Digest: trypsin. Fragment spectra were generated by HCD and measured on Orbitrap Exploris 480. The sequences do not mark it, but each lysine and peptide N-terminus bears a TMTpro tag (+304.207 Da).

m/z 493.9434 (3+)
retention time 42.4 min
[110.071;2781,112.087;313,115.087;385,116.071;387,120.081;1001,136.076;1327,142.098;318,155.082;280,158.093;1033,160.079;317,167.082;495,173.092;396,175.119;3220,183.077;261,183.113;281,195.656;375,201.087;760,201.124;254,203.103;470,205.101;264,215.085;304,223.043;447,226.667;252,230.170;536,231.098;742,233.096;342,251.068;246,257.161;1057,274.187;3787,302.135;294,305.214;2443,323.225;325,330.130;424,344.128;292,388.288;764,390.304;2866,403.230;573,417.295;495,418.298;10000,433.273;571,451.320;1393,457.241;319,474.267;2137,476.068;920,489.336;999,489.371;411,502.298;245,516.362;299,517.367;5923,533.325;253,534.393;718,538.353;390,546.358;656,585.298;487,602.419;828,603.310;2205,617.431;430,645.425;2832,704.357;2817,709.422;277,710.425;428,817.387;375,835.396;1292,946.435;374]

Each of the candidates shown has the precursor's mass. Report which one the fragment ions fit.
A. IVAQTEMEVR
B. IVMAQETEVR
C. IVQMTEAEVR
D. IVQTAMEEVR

Pick C, IVQMTEAEVR. The b and y ions that match come to 5 for A, 5 for B, 10 for C and 7 for D.

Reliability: high, 99%
Marked peaks: [(418.30, "b1"), (517.37, "b2"), (274.19, "y2"), (175.12, "y1"), (390.30, "a1"), (645.43, "b3"), (704.36, "y6"), (305.21, "intact tag"), (603.31, "y5"), (474.27, "y4"), (835.40, "y7"), (257.16, "y2-NH3"), (158.09, "y1-NH3"), (201.09, "internal EA"), (231.10, "internal TE"), (403.23, "y3"), (585.30, "y5-H2O"), (203.10, "internal TE-CO"), (617.43, "a3"), (330.13, "internal EAE"), (489.37, "a2"), (173.09, "internal EA-CO"), (817.39, "y7-H2O"), (946.44, "y8-NH3"), (233.10, "internal MT"), (457.24, "y4-NH3"), (112.09, "imm R-NH3"), (215.09, "internal MT-H2O"), (302.14, "internal TEA"), (205.10, "internal MT-CO"), (183.08, "internal EA-H2O")]